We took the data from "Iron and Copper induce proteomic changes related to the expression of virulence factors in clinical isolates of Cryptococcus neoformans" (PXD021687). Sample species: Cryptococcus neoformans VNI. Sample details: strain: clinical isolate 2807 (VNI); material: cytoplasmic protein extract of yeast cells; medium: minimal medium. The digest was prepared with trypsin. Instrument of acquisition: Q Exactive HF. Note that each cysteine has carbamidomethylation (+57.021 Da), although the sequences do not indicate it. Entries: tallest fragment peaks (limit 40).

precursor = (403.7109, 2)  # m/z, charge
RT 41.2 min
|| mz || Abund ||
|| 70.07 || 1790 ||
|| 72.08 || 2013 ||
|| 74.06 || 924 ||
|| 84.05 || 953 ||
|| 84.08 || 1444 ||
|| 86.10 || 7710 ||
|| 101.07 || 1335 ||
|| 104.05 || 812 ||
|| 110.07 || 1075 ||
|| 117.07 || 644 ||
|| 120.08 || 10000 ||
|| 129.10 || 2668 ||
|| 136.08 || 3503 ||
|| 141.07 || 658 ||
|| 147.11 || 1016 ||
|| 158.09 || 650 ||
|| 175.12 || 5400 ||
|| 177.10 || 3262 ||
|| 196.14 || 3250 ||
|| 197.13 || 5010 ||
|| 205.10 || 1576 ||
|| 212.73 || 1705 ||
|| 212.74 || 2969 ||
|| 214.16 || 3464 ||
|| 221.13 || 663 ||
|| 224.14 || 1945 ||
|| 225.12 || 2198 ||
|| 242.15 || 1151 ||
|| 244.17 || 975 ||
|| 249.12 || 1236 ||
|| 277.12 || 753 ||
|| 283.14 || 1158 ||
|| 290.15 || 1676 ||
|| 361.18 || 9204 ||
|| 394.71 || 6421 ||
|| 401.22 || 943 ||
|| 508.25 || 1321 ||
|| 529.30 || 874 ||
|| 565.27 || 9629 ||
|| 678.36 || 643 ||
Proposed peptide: QLGFADR
Conf.: secure, 99%
PTMs: none; Chemical formula: C35H55N11O11; Bond coverage: 6 of 6; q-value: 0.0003; Protein match: Pyrimidine-specific carbamoyl phosphate synthase-aspartate carbamoyl transferase (CNAG_07373, J9VF80); Position in protein: 1032-1038; Organism: Cryptococcus neoformans; Order not shown by the fragments: none
Fragment assignments: 120.08 Imm-F; 565.27 y5; 361.18 y3; 86.10 Imm-L/I; 394.71 prec-18^2; 175.12 y1; 214.16 a2; 177.10 int. GF-28; 225.12 b2-17; 224.14 b2-18; 290.15 y2; 205.10 int. GF; 101.07 a1; 508.25 y4; 242.15 b2; 84.05 Imm-Q-17; 158.09 y1-17; 678.36 y6